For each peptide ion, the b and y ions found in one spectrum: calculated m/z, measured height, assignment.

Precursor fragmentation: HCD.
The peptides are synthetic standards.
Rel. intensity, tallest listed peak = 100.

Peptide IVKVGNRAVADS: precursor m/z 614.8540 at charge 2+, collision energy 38
mass=106.050;height=6 y(1),mass=213.160;height=19 b(2),mass=221.077;height=10 y(2),mass=292.114;height=2 y(3),mass=341.255;height=4 b(3)
mass=419.767;height=2 b(8)^2,mass=440.323;height=15 b(4),mass=508.778;height=36 y(10)^2,mass=558.312;height=6 y(11)^2,mass=562.333;height=2 b(11)^2
mass=618.321;height=3 y(6),mass=732.363;height=6 y(7),mass=789.385;height=93 y(8),mass=838.526;height=2 b(8),mass=888.453;height=100 y(9)
mass=937.594;height=2 b(9),mass=1008.631;height=2 b(10),mass=1016.548;height=65 y(10),mass=1115.617;height=7 y(11)

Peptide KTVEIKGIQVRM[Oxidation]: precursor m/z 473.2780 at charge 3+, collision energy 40
mass=166.053;height=10 y(1),mass=230.150;height=7 b(2),mass=322.154;height=10 y(2),mass=421.223;height=20 y(3),mass=424.245;height=33 y(7)^2
mass=458.261;height=13 b(4),mass=480.787;height=7 y(8)^2,mass=545.308;height=7 y(9)^2,mass=549.281;height=40 y(4),mass=571.345;height=10 b(5)
mass=594.842;height=3 y(10)^2,mass=645.366;height=10 y(11)^2,mass=662.365;height=13 y(5),mass=719.387;height=100 y(6),mass=756.461;height=3 b(7)
mass=847.482;height=37 y(7),mass=960.566;height=10 y(8),mass=1089.609;height=7 y(9)

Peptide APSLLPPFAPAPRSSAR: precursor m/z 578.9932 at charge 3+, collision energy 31
mass=169.097;height=3 b(2),mass=175.119;height=2 y(1),mass=256.129;height=4 b(3),mass=369.213;height=6 b(4),mass=482.297;height=4 b(5)
mass=578.815;height=12 y(11)^2,mass=627.341;height=100 y(12)^2,mass=683.883;height=13 y(13)^2,mass=740.425;height=4 y(14)^2,mass=783.941;height=9 y(15)^2

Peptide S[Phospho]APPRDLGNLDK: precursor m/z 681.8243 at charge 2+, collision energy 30
mass=147.113;height=28 y(1),mass=262.140;height=27 y(2),mass=375.224;height=6 y(3),mass=546.288;height=5 y(5),mass=562.807;height=100 y(10)^2
mass=598.325;height=39 y(11)^2,mass=659.372;height=13 y(6),mass=774.399;height=3 y(7),mass=988.425;height=4 b(9),mass=1027.553;height=20 y(9)
mass=1101.509;height=5 b(10),mass=1124.606;height=5 y(10),mass=1216.536;height=5 b(11)

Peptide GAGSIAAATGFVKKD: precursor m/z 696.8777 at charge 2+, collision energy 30
mass=129.066;height=10 b(2),mass=186.087;height=9 b(3),mass=262.140;height=30 y(2),mass=273.119;height=38 b(4),mass=386.203;height=15 b(5)
mass=390.235;height=31 y(3),mass=457.241;height=8 b(6),mass=468.761;height=2 y(9)^2,mass=489.303;height=10 y(4),mass=504.280;height=11 y(10)^2
mass=528.278;height=8 b(7),mass=560.822;height=14 y(11)^2,mass=599.315;height=5 b(8),mass=604.338;height=13 y(12)^2,mass=630.359;height=3 b(14)^2
mass=632.848;height=26 y(13)^2,mass=636.372;height=5 y(5),mass=668.367;height=11 y(14)^2,mass=693.393;height=23 y(6),mass=700.362;height=3 b(9)
mass=794.441;height=32 y(7),mass=865.478;height=46 y(8),mass=936.515;height=66 y(9),mass=1007.552;height=100 y(10),mass=1120.636;height=18 y(11)
mass=1131.616;height=3 b(13),mass=1207.668;height=3 y(12),mass=1264.690;height=5 y(13)

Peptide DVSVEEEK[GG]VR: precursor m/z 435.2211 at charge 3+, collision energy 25
mass=175.119;height=17 y(1),mass=215.103;height=41 b(2),mass=274.187;height=17 y(2),mass=302.135;height=5 b(3),mass=323.188;height=2 y(4)^2
mass=387.709;height=2 y(5)^2,mass=452.230;height=29 y(6)^2,mass=501.764;height=14 y(7)^2,mass=516.325;height=19 y(3),mass=545.280;height=63 y(8)^2
mass=645.368;height=27 y(4),mass=774.410;height=45 y(5),mass=903.453;height=100 y(6)

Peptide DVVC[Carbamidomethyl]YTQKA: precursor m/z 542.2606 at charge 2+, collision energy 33
mass=215.103;height=100 b(2),mass=218.150;height=33 y(2),mass=314.171;height=14 b(3),mass=346.208;height=11 y(3),mass=385.679;height=9 y(6)^2
mass=435.213;height=8 y(7)^2,mass=447.256;height=22 y(4),mass=474.202;height=2 b(4),mass=610.320;height=27 y(5),mass=770.350;height=39 y(6)
mass=869.419;height=27 y(7)

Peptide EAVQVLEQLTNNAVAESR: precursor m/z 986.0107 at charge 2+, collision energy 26
mass=175.119;height=22 y(1),mass=201.087;height=17 b(2),mass=262.151;height=50 y(2),mass=300.155;height=18 b(3),mass=391.194;height=31 y(3)
mass=428.214;height=43 b(4),mass=462.231;height=89 y(4),mass=527.282;height=54 b(5),mass=561.299;height=27 y(5),mass=632.336;height=18 y(6)
mass=640.366;height=32 b(6),mass=746.379;height=24 y(7),mass=769.409;height=22 b(7),mass=836.437;height=10 y(15)^2,mass=860.422;height=42 y(8)
mass=897.468;height=22 b(8),mass=961.470;height=100 y(9),mass=1010.552;height=26 b(9),mass=1074.554;height=55 y(10),mass=1111.599;height=6 b(10)
mass=1202.612;height=59 y(11),mass=1331.655;height=72 y(12),mass=1339.685;height=3 b(12),mass=1410.722;height=12 b(13),mass=1444.739;height=74 y(13)
mass=1509.791;height=5 b(14),mass=1543.807;height=19 y(14),mass=1671.866;height=5 y(15)